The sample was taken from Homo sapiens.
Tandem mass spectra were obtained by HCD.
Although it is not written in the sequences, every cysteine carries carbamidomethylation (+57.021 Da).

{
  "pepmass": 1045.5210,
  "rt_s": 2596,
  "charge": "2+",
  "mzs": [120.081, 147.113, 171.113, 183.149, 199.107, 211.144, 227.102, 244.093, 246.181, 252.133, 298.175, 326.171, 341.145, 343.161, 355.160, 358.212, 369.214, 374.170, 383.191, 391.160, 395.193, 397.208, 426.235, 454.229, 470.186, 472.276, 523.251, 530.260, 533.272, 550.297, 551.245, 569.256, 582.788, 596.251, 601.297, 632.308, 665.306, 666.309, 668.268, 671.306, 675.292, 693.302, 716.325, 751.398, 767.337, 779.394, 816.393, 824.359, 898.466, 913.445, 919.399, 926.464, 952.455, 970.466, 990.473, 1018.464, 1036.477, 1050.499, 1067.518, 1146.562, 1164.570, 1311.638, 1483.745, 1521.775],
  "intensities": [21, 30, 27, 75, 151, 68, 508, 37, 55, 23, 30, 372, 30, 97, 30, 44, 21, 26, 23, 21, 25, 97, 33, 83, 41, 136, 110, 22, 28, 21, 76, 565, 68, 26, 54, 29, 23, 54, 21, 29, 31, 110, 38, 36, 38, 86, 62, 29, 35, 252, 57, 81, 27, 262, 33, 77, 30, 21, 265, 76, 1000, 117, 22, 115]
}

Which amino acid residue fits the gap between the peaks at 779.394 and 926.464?
Difference 147.070, in line with phenylalanine (F) (residue mass 147.068).

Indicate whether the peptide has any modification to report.
No modification to report.

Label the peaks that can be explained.
120.081 imm. F, 147.113 y1, 171.113 internal-VA, 183.149 internal-PI-CO, 199.107 a2, 211.144 internal-PI, 227.102 b2, 244.093 internal-AGD, 246.181 y2, 252.133 internal-PPG, 298.175 a3, 326.171 b3, 341.145 internal-AGDP, 343.161 internal-VAGD, 358.212 internal-PIF, 369.214 a4, 383.191 internal-GDPI, 397.208 b4, 426.235 a5, 454.229 b5, 472.276 y4, 533.272 internal-PPGPPS, 551.245 b6-H2O, 569.256 b6, 582.788 y11++, 596.251 internal-PGPPSC, 632.308 y5, 666.309 b7, 668.268 internal-PPSCPE, 751.398 a8, 779.394 b8, 816.393 y7, 898.466 a9, 913.445 y8, 926.464 b9, 952.455 y9-H2O, 970.466 y9, 1050.499 y10-NH3, 1067.518 y10, 1146.562 y11-H2O, 1164.570 y11, 1311.638 y12, 1521.775 y14

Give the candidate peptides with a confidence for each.
#1 PEVAGDPIFPPGPPSCPEVK | 0.99

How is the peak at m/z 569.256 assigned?
The signal at m/z 569.256 is annotated b6: the first 6 residues (PEVAGD), charge 1+.